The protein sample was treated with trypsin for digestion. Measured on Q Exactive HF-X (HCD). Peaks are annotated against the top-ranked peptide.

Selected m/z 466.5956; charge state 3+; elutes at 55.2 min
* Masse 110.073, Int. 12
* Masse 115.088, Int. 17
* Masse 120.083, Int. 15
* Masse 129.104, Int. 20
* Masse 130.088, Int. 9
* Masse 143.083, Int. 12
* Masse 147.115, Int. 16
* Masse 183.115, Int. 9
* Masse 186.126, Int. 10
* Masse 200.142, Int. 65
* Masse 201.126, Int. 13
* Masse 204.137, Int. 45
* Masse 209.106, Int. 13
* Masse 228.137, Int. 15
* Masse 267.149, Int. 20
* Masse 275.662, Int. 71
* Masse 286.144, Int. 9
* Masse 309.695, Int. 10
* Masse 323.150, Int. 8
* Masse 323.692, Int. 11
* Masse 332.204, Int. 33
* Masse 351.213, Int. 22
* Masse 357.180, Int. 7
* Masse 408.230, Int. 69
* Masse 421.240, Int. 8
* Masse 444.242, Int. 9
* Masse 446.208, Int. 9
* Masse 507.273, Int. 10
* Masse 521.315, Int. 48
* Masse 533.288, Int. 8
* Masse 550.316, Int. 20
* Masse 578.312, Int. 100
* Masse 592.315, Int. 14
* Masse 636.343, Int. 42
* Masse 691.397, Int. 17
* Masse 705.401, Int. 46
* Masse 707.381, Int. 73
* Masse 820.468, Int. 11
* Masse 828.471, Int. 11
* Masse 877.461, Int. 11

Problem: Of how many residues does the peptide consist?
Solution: Number of residues: 14.

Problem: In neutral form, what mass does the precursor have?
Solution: 1396.765 Da, where the mass equals 3 times (m/z − 1.00728).

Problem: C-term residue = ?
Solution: K (lysine).

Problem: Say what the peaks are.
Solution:
147.12  y1 +K
204.14  y2 +G
408.23  y4 +GF
521.32  y5 +L
636.34  y6 +D
707.38  y7 +A
820.47  y8 +L
143.08  b2 +AA
578.31  b6
691.40  b7 +L
877.46  b9 +AD
129.10  y1-H2O
130.09  y1-NH3
115.09  a2
186.13  a3
550.32  a6
200.14  internal NI-CO
209.11  internal AH
228.14  internal NI
286.14  internal DLG
323.15  internal AHN
357.18  internal ADLG
110.07  imm H
120.08  imm F

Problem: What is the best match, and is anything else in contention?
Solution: AAAHNILADLGFGK
Confidence: very strong, 99%
Also possible: none

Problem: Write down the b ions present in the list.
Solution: b2, b6, b7 and b9.

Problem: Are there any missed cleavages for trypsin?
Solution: It has none.

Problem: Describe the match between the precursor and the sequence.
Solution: Calculated m/z 466.5894 implies an error of +13.3 ppm.

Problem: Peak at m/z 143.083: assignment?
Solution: m/z 143.083 is labelled b2, which refers to the first 2 residues (AA), charge 1+.